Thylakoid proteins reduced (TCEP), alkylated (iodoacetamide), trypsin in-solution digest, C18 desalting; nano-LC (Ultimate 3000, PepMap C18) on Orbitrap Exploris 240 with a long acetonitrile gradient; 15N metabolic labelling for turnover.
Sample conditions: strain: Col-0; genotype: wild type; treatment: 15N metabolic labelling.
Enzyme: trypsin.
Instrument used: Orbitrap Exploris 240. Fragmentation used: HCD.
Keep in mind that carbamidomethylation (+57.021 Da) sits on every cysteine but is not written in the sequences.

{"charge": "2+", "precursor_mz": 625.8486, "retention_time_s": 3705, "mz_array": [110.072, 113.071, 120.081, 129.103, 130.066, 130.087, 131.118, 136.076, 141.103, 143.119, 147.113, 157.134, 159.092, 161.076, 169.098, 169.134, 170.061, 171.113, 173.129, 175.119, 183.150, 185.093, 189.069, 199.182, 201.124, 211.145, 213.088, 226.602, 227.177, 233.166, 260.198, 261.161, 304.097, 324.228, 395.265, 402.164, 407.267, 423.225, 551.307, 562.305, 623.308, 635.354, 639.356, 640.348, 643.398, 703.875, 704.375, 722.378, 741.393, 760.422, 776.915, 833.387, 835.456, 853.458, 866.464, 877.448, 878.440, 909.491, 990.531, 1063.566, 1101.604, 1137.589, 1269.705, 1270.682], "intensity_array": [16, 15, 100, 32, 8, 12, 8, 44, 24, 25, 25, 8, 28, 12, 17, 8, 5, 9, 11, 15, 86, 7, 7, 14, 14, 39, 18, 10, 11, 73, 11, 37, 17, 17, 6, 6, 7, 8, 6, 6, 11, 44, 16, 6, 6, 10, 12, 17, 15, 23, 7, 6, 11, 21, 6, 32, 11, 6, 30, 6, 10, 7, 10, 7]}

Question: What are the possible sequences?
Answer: LFLSTQDWLK
P(correct): 99%

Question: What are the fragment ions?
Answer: 120.08 imm. F, 129.10 y1-H2O, 130.09 y1-NH3, 147.11 y1, 159.09 imm. W, 233.17 a2, 260.20 y2, 261.16 b2, 877.45 y7, 990.53 y8, 1137.59 y9
Another precursor seems to contribute: GMDLLVAEFEK (2+, m/z 626.32): 189.07 b2, 304.10 b3, 423.23 y3, 623.31 y5, 722.38 y6, 835.46 y7, 1063.57 y9